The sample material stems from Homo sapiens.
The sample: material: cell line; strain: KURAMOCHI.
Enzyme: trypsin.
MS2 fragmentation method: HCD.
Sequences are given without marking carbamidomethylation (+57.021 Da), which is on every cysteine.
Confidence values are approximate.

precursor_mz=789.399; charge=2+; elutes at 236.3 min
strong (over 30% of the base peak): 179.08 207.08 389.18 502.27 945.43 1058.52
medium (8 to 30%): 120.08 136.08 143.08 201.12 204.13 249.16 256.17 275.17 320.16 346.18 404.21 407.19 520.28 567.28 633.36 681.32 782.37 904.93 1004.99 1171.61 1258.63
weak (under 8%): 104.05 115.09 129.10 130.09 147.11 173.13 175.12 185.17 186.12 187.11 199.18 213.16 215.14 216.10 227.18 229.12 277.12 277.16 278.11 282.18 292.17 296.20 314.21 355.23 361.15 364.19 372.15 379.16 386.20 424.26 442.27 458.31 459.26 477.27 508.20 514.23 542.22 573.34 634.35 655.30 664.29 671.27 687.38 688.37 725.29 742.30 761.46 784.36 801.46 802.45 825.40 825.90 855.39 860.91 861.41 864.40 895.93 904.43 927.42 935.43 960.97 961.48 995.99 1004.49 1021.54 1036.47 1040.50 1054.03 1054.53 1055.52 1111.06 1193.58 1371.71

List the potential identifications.
[Carbamyl]-YISLIYTNYEAGK
Estimated confidence: near certain
Also possible: none

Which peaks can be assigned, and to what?
y1-H2O+ (129.10), y1-NH3+ (130.09), imm(Y) (136.08), y1+ (147.11), int(IS-CO) (173.13), a1+ (179.08), y2-H2O+ (186.12), y2-NH3+ (187.11), int(LI-CO) (199.18), int(IS) (201.12), y2+ (204.13), b1+ (207.08), int(TN) (216.10), int(LI) (227.18), int(IY-CO) (249.16), y3+ (275.17), int(IY) (277.16), int(NY) (278.11), a2+ (292.17), int(ISL-H2O) (296.20), int(ISL) (314.21), b2+ (320.16), int(YTN-H2O) (361.15), int(YTN) (379.16), y4-H2O+ (386.20), b3-H2O+ (389.18), y4+ (404.21), b3+ (407.19), int(SLIY) (477.27), b4-H2O+ (502.27), int(TNYE) (508.20), b4+ (520.28), int(YTNY) (542.22), y5+ (567.28), b5+ (633.36), y6-NH3+ (664.29), y6+ (681.32), y7+ (782.37), y8-H2O+ (927.42), y8+ (945.43), y9-H2O+ (1040.50), y9+ (1058.52), y10+ (1171.61), y11+ (1258.63), y12+ (1371.71)

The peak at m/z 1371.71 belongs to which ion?
That peak, m/z 1371.71, is y12+: the last 12 residues (ISLIYTNYEAGK), charge 1+.